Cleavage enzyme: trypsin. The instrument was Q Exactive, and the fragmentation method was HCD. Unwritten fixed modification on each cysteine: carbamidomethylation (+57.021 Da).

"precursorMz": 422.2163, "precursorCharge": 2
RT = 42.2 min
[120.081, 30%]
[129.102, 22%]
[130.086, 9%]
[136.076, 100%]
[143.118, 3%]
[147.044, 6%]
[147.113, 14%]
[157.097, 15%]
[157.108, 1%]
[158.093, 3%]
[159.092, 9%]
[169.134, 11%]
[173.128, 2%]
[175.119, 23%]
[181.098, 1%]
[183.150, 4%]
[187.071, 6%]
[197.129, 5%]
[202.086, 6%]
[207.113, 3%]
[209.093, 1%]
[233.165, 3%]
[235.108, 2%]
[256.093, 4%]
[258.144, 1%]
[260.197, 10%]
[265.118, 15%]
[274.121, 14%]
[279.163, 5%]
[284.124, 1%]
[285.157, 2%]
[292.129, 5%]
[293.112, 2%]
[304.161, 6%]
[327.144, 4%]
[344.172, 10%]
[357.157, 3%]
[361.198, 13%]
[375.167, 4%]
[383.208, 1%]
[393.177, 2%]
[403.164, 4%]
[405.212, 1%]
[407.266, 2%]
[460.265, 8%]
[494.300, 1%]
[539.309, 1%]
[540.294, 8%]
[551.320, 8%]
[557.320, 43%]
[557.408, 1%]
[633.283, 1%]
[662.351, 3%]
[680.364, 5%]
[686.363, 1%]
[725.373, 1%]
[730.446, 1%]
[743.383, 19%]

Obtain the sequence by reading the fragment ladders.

The 2+ precursor ion, m/z 422.2163, has neutral mass 842.418 Da.

In the y series, reading runs from the C-terminus and begins at water plus a proton (19.018):
y1 147.113: +128.095 = K
y2 260.197: +113.084 = L/I
y3 407.266: +147.069 = F
y4 494.300: +87.034 = S
y5 551.320: +57.020 = G
y6 680.364: +129.044 = E
Beyond the last y ion, up to the whole peptide (MH+): 163.06 = Y

Match: YEGSFLK, calculated mass 842.417 Da. Telling L from I takes more than these masses.

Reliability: high
Marked peaks:
120.081 F immonium
129.102 y1-H2O
130.086 y1-NH3
136.076 Y immonium
147.113 y1
187.071 internal EG
207.113 internal SF-CO
235.108 internal SF
260.197 y2
265.118 a2
274.121 internal GSF-H2O
292.129 internal GSF
293.112 b2
405.212 internal GSFL
407.266 y3
494.300 y4
551.320 y5
662.351 y6-H2O
680.364 y6
Likely interfering peptide: VGEPVWR [z=2] - b2 157.097, y1 175.119, y2 361.198, y3 460.265, y4 557.320, y5 686.363, y6 743.383